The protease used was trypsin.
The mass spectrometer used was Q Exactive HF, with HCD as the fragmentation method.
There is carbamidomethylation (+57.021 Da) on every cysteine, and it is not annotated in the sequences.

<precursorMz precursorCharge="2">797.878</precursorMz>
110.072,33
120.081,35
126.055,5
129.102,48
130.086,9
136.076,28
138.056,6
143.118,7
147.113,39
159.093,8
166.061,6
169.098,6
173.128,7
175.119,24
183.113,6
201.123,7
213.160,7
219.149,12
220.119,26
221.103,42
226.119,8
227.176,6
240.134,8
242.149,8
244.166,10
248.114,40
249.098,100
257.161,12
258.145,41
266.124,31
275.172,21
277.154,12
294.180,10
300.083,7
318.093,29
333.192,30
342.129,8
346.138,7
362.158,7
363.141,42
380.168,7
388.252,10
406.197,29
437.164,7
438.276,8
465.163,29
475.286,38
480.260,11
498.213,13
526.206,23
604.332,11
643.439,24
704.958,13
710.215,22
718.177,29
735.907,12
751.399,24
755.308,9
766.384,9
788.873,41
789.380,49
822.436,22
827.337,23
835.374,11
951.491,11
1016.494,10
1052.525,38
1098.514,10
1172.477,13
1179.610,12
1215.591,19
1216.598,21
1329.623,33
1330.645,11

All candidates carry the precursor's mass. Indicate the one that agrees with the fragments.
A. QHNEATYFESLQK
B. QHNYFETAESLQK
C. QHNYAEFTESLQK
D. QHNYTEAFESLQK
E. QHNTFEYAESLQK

Answer: D
Ion matches (b and y): 10 for A, 10 for B, 10 for C, 12 for D and 9 for E.

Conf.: 99%
Marked peaks:
249.098 b2-NH3
789.380 p-H2O^2 isotope
129.102 y1-H2O
363.141 b3-NH3
258.145 y2-NH3
788.873 p-H2O^2
248.114 b2-H2O
147.113 y1
475.286 y4
1052.525 y9
120.081 Imm-F
1329.623 y11
110.072 Imm-H
266.124 b2
136.076 Imm-Y
751.399 y6
526.206 b4-NH3
827.337 b7-NH3
822.436 y7
275.172 y2
1216.598 y10 isotope
1215.591 y10
257.161 y2-H2O
604.332 y5
388.252 y3
130.086 y1-NH3
755.308 b6-H2O
242.149 int LQ
380.168 b3
173.128 int SL-CO
201.123 int SL
362.158 b3-H2O
183.113 int SL-H2O